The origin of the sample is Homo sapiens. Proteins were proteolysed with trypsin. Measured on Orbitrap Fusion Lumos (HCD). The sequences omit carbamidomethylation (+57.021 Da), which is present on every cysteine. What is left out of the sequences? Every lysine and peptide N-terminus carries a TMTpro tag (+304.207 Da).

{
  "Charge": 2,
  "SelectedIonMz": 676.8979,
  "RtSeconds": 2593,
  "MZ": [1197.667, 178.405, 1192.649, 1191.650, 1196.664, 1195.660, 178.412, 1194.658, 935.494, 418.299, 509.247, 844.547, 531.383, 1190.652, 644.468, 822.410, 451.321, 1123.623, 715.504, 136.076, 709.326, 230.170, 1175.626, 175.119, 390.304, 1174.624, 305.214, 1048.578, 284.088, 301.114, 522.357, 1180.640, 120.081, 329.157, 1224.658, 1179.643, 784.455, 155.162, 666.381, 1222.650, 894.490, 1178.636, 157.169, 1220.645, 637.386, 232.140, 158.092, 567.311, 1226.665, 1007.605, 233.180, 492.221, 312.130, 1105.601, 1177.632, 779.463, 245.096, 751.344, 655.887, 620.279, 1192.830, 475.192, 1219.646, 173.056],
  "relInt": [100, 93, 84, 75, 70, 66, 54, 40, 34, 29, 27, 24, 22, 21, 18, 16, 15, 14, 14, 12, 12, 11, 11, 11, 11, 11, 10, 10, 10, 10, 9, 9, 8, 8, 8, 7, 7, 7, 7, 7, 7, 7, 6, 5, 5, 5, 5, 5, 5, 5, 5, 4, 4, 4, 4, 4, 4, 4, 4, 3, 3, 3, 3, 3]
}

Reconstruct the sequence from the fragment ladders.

Taking the precursor at m/z 676.8979 with its charge of 2+, we get a neutral mass of 1351.781 Da.

y ions: C-terminus first, starting mass water plus a proton (19.018):
y1 175.119: +156.101 = R
y2 232.140: +57.021 = G
y4 509.247: +277.107 = possibly N + Y (order not shown)
y6 709.326: +200.079 = possibly A + E (order not shown)
y7 822.410: +113.084 = L/I
y8 935.494: +113.084 = L/I
Taking the last y ion from MH+ leaves 417.29 = L/I with the terminal +304.21

In the b series, reading runs from the N-terminus and begins at a proton (1.007):
b1 418.299: +417.292 = L/I with the terminal +304.21
b2 531.383: +113.084 = L/I
b3 644.468: +113.085 = L/I
b4 715.504: +71.036 = A
b5 844.547: +129.043 = E
b6 1007.605: +163.058 = Y
Delta (MH+ - H2O - last b): 327.17 = an unread stretch

Across the two ladders, b 1007.605 to the complement of y 232.140: 114.05 = N

The spectrum matches LLLAEYNGR, whose calculated mass is 1351.778 Da. The masses do not tell L from I, so that choice is not read from the ladders.

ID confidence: almost certain, 99%
Assignments: 136.08 is immonium Y, 158.09 is y1-NH3+, 175.12 is y1+, 232.14 is y2+, 305.21 is tag ion, 329.16 is y3-NH3+, 390.30 is a1+, 418.30 is b1+, 492.22 is y4-NH3+, 509.25 is y4+, 531.38 is b2+, 620.28 is y5-H2O+, 644.47 is b3+, 709.33 is y6+, 715.50 is b4+, 822.41 is y7+, 844.55 is b5+, 935.49 is y8+, 1007.61 is b6+